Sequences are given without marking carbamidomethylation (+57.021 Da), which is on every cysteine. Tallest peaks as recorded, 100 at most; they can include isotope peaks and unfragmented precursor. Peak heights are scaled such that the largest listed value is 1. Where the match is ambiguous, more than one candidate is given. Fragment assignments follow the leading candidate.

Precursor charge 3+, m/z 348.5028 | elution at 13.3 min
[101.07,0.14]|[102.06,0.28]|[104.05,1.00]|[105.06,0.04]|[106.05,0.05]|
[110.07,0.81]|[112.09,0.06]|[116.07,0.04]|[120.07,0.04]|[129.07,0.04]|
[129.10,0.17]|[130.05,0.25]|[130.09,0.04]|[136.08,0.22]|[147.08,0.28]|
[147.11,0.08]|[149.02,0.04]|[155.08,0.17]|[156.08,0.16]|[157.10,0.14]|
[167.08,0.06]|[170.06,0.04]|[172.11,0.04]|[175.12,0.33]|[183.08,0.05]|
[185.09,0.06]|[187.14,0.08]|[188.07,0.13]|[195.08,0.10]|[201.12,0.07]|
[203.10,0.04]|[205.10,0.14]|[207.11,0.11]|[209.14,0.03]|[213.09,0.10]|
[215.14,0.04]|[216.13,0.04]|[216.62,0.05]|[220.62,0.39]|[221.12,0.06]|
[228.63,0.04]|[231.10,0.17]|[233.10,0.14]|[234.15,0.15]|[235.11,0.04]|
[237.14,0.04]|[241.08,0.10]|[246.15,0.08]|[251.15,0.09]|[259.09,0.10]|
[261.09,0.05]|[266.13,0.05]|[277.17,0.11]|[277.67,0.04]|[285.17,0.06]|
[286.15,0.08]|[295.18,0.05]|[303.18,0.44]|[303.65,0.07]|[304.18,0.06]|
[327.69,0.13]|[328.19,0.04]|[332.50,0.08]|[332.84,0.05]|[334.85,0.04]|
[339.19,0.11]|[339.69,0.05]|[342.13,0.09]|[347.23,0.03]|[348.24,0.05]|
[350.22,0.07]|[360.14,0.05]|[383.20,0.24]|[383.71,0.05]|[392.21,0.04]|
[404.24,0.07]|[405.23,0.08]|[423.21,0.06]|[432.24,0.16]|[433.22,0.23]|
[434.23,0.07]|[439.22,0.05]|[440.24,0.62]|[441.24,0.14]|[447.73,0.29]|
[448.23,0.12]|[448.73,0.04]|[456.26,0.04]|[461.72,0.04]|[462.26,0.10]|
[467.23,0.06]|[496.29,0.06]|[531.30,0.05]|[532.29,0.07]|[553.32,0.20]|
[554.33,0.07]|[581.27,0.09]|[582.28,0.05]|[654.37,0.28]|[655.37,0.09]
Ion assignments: y(1) (175.12) | y(2) (303.18) | y(3) (440.24) | y(3)^2 (220.62) | y(4) (553.32) | y(4)^2 (277.17) | y(5) (654.37) | y(5)^2 (327.69) | y(6)^2 (392.21) | b(2) (261.09) | y(2)-18 (285.17) | y(2)-17 (286.15) | y(3)-17 (423.21) | y(6)-18^2 (383.20) | y(7)-18^2 (447.73) | a(2) (233.10) | int TL-28 (187.14) | int ET-28 (203.10) | int ET-18 (213.09) | int TL (215.14) | int ET (231.10) | int EE-18 (241.08) | int LH (251.15) | int EE (259.09) | int HQ (266.13) | int EET-18 (342.13) | int EET (360.14) | imm(Q) (101.07) | imm(E) (102.06) | imm(M) (104.05) | imm(H) (110.07) | imm(R-17) (112.09) | imm(M) 13C (105.06) | y(3)^2 13C (221.12) | y(4)^2 13C (277.67) | y(2) 13C (304.18) | y(5)^2 13C (328.19) | y(6)-18^2 13C (383.71) | y(3) 13C (441.24) | y(7)-18^2 13C (448.23) | y(7)-18^2 13C2 (448.73) | y(4) 13C (554.33) | y(5) 13C (655.37)
Assignment: MEETLHQR
Assignment confidence: 0.99
PTMs: none
Elemental formula: C42H70N14O15S
Monoisotopic mass: 1042.4866 Da
Cleavages seen: 6 of 7
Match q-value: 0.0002
Order not shown by the fragments: M1-E2

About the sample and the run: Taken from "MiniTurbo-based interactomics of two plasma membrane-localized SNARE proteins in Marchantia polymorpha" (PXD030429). Taxon: Marchantia polymorpha. Protein digestion was performed with trypsin. Measured on Q Exactive (HCD).